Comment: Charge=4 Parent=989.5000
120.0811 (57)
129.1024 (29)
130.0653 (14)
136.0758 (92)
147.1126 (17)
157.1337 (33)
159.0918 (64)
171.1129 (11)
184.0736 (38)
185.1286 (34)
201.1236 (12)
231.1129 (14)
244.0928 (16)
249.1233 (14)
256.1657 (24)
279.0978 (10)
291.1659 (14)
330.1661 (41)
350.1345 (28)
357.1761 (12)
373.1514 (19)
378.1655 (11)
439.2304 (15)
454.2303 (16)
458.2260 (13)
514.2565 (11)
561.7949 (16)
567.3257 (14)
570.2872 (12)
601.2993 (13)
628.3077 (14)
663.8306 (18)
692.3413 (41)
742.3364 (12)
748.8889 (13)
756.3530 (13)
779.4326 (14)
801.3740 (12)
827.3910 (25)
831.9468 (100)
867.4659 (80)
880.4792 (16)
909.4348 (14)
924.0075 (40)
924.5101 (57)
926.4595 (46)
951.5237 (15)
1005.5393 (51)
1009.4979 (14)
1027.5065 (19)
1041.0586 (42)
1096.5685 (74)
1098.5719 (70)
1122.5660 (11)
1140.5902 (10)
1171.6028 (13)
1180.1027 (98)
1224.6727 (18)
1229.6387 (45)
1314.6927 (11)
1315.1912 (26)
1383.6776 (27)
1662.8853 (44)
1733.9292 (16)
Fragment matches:
- y1 +K, 147.1126
- y3 +GS, 291.1659
- y4 +Y, 454.2303
- y5 +F, 601.2993
- y7 +AE, 801.3740
- y10 +PVV, 1096.5685
- y11 +K, 1224.6727
- y15, 1662.8853
- y15(2+), 831.9468
- y16 +A, 1733.9292
- y16(2+), 867.4659
- y17(2+) +L, 924.0075
- y18(2+) +Y, 1005.5393
- y19(2+) +A, 1041.0586
- y20(2+) +D, 1098.5719
- y21(2+) +Y, 1180.1027
- y22(2+) +V, 1229.6387
- y24(2+) +GL, 1314.6927
- b2 +AI, 185.1286
- b3 +A, 256.1657
- b6 +ANE, 570.2872
- b8 +AD, 756.3530
- b9 +A, 827.3910
- b10 +V, 926.4595
- b11 +T, 1027.5065
- b12 +L, 1140.5902
- b15 +DAG, 1383.6776
- y1-H2O, 129.1024
- b10-NH3, 909.4348
- b11-H2O, 1009.4979
- a2, 157.1337
- internal-AV, 171.1129
- internal-VT, 201.1236
- internal-NE, 244.0928
- internal-YD, 279.0978
- internal-TLD, 330.1661
- internal-YDA, 350.1345
- internal-ADAV, 357.1761
- internal-VYD, 378.1655
- internal-PNNL, 439.2304
- internal-PNNLK, 567.3257
- immonium F, 120.0811
- immonium Y, 136.0758
- y17(2+) M+1, 924.5101
- y24(2+) M+1, 1315.1912
ID: AIAANEADAVTLDAGLVYDAYLAPNNLKPVVAEFYGSK picked at isotope +1 0.90
PTMs: none; Chemical formula: C180H277N43O57; Share of listed intensity explained: 80%; Backbone bonds with an ion: 25 of 37; Source protein: Serotransferrin (TF, P02787); Neutral mass: 3953.971 Da (M+1 peak); Order not fixed by the main ion series: A1-I2, A4-E6, A7-D8, D13-A14, P24-L27, P29-V31, A32-E33, G36-S37

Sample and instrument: The biological material was derived from Homo sapiens. Sample conditions: material: blood plasma; clinical group: obesity; extract: undepleted plasma digest. Digestion of the proteins employed trypsin. Fragmentation used: HCD.